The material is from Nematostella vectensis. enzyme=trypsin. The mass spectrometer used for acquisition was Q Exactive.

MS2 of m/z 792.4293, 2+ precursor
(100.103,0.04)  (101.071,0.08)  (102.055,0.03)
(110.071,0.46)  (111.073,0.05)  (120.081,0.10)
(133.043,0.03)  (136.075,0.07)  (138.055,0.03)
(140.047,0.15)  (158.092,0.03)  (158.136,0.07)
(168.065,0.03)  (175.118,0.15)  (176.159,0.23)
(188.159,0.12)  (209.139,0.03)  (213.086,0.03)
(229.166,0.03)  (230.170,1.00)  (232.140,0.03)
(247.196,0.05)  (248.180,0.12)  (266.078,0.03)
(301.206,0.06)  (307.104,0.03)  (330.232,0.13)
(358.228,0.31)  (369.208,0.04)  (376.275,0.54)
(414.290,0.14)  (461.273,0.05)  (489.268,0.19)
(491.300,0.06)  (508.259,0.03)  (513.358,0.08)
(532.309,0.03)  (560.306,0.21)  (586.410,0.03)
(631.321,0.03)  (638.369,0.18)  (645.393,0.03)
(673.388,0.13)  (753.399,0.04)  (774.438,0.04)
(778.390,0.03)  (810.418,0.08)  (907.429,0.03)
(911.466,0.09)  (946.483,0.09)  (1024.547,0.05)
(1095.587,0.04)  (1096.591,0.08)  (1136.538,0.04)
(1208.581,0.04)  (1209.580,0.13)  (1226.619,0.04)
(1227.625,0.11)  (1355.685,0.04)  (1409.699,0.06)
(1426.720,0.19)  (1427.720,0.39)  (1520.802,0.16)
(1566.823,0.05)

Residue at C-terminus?
K = lysine.

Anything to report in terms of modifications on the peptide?
Yes, it carries a TMT 6/10/11-plex tag on the N-terminus and a TMT 6/10/11-plex tag on K10.

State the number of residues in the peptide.
Residues: 10.

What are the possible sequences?
[+229.1629]-QMALTGDFDK[+229.1629]
Match confidence: firm
Close rivals: none close

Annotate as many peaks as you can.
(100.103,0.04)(?)  (101.071,0.08)(immonium Q)  (102.055,0.03)(?)
(110.071,0.46)(?)  (111.073,0.05)(?)  (120.081,0.10)(immonium F)
(133.043,0.03)(?)  (136.075,0.07)(?)  (138.055,0.03)(?)
(140.047,0.15)(?)  (158.092,0.03)(?)  (158.136,0.07)(?)
(168.065,0.03)(?)  (175.118,0.15)(?)  (176.159,0.23)(?)
(188.159,0.12)(?)  (209.139,0.03)(?)  (213.086,0.03)(?)
(229.166,0.03)(?)  (230.170,1.00)(intact tag)  (232.140,0.03)(?)
(247.196,0.05)(?)  (248.180,0.12)(?)  (266.078,0.03)(?)
(301.206,0.06)(?)  (307.104,0.03)(?)  (330.232,0.13)(a1)
(358.228,0.31)(b1)  (369.208,0.04)(?)  (376.275,0.54)(y1)
(414.290,0.14)(?)  (461.273,0.05)(a2)  (489.268,0.19)(b2)
(491.300,0.06)(y2)  (508.259,0.03)(?)  (513.358,0.08)(?)
(532.309,0.03)(a3)  (560.306,0.21)(b3)  (586.410,0.03)(?)
(631.321,0.03)(?)  (638.369,0.18)(y3)  (645.393,0.03)(a4)
(673.388,0.13)(b4)  (753.399,0.04)(y4)  (774.438,0.04)(b5)
(778.390,0.03)(?)  (810.418,0.08)(y5)  (907.429,0.03)(?)
(911.466,0.09)(y6)  (946.483,0.09)(b7)  (1024.547,0.05)(y7)
(1095.587,0.04)(y8)  (1096.591,0.08)(?)  (1136.538,0.04)(?)
(1208.581,0.04)(b9)  (1209.580,0.13)(?)  (1226.619,0.04)(y9)
(1227.625,0.11)(?)  (1355.685,0.04)(?)  (1409.699,0.06)(?)
(1426.720,0.19)(?)  (1427.720,0.39)(?)  (1520.802,0.16)(?)
(1566.823,0.05)(?)

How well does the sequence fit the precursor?
m/z calculated: 792.4288. Resulting error: +0.6 ppm.